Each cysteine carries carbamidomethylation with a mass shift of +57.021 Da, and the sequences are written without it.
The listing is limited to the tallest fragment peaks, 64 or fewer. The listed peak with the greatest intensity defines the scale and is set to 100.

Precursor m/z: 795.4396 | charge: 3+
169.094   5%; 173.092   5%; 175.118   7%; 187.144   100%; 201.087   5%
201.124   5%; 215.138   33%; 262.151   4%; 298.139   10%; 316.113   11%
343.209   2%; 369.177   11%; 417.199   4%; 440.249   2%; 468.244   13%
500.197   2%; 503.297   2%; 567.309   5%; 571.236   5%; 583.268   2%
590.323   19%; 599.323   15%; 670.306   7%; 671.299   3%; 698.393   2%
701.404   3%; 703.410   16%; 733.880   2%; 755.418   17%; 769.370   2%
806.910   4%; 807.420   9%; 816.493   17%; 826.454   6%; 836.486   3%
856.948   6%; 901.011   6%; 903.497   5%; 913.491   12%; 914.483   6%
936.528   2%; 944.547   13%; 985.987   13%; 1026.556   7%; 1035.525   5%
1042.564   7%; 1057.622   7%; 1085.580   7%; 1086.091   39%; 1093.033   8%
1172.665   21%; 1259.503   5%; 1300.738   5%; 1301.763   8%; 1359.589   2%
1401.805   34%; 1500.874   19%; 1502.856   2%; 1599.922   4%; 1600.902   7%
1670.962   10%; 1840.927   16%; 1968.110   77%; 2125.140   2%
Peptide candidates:
- TLSDPAEAVVTKDLQLLSQISR, probability 0.99
Modified residues: none
Elemental formula: C103H178N28O36
Calculated mass: 2383.2959 Da
Mass error: +0.5 ppm
Matched intensity: 64%
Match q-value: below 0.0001
Protein match: Vacuolar protein 14 C-terminal Fig4-binding domain-containing protein (SMACR_08299, A0A8S8ZPG1)
Position in protein: 538-559
Precursor neutral mass: 2383.297 Da
Order not fixed by the main ion series: T1-L2, S3-D4, P5-E7, Q19-I20
Peaks accounted for: internal AE-CO (173.09), y1 (175.12), a2 (187.14), internal AE (201.09), internal LS (201.12), b2 (215.14), y2 (262.15), internal PAE (298.14), y6-H2O++ (343.21), internal PAEA (369.18), b4 (417.20), internal PAEAV (468.24), y4 (503.30), internal PAEAVV (567.31), y5 (590.32), y12++ (701.40), y6 (703.41), y7 (816.49), y8 (944.55), y9 (1057.62), y20++ (1085.58), y10 (1172.67), y11 (1300.74), y12 (1401.81), y13 (1500.87), y14 (1599.92), y15 (1670.96), y18 (1968.11)

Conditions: Organism: Sordaria macrospora. Conditions of this sample: strain: R19027 (wild type); genotype: wild type; genome: PRJNA391581; material: mycelium; time: 7 days; medium: BMM liquid medium; method: trypsin digestion, pH 8. Enzyme used for proteolysis: trypsin.